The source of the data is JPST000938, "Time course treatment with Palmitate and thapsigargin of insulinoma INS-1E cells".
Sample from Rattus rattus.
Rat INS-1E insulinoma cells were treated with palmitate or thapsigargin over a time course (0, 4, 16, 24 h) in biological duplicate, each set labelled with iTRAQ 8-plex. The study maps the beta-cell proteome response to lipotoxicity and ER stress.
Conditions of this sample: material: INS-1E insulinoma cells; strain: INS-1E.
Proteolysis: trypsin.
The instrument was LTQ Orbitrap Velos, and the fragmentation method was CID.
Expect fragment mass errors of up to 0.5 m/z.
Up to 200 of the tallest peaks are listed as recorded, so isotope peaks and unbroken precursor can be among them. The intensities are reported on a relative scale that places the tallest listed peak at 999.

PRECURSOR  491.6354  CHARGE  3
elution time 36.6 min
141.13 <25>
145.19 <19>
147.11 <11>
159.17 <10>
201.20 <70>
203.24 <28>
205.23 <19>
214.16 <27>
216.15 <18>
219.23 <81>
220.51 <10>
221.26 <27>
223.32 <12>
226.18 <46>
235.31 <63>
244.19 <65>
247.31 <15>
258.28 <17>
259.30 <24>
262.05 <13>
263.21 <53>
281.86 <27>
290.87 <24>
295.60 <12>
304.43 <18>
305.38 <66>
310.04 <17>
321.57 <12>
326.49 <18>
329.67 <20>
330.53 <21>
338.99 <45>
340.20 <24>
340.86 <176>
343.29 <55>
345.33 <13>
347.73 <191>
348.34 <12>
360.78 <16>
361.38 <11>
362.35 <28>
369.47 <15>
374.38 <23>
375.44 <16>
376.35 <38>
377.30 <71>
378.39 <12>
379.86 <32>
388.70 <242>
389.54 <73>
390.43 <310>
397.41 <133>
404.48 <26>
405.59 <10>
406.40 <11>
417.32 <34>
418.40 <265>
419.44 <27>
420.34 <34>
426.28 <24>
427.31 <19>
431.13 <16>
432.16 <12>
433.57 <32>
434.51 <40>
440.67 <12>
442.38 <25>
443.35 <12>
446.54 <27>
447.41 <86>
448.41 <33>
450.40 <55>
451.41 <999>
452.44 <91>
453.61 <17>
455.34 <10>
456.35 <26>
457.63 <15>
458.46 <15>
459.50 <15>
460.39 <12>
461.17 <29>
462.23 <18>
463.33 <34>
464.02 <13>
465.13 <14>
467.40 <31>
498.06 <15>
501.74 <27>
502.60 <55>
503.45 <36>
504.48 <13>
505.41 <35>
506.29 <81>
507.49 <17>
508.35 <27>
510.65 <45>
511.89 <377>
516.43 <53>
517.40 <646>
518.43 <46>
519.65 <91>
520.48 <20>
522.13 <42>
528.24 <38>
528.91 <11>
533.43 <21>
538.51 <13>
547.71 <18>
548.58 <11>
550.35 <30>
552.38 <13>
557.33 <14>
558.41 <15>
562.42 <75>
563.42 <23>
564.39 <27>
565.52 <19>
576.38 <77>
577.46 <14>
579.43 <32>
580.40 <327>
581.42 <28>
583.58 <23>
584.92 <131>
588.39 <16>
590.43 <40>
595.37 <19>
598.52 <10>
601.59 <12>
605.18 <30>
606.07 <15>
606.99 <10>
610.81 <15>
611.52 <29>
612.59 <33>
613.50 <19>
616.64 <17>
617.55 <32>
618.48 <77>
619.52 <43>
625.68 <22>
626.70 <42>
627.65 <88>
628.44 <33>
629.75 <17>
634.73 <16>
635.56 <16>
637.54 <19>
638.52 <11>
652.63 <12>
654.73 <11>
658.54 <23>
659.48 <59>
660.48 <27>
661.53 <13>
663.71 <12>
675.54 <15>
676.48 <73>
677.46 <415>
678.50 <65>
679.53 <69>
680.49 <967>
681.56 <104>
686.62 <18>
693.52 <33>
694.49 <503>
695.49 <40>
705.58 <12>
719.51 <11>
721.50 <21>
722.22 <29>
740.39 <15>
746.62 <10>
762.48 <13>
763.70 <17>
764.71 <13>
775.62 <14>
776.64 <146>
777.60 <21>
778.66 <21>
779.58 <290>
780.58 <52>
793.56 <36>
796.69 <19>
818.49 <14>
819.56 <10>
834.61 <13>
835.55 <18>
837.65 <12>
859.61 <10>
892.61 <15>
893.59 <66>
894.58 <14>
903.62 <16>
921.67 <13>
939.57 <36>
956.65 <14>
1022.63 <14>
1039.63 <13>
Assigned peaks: 451.41 [y1]; 580.40 [y2]; 694.49 [y3]; 347.73 [y3²⁺]; 793.56 [y4]; 397.41 [y4²⁺]; 418.40 [b1]; 517.40 [b2]; 680.49 [b3]; 340.86 [b3²⁺]; 779.58 [b4]; 893.59 [b5]; 447.41 [b5²⁺]; 511.89 [b6²⁺]; 562.42 [y2-H2O]; 676.48 [y3-H2O]; 677.46 [y3-NH3]; 388.70 [y4-NH3²⁺ or y4-H2O²⁺]; 390.43 [b4²⁺ or a1]; 419.44 [b1 isotope]; 452.44 [y1 isotope]; 518.43 [b2 isotope]; 581.42 [y2 isotope]; 678.50 [y3-NH3 isotope]; 681.56 [b3 isotope]; 695.49 [y3 isotope]; 780.58 [b4 isotope]; 894.58 [b5 isotope]
Ranked matches:
- (+304.21)-IVYVNEK(+304.21) | very strong, 99%
Modifications: an iTRAQ 8-plex tag on the N-terminus and an iTRAQ 8-plex tag on K7
Theoretical neutral mass: 1471.8860 Da
Share of listed intensity explained: 59%
Precursor neutral mass: 1471.884 Da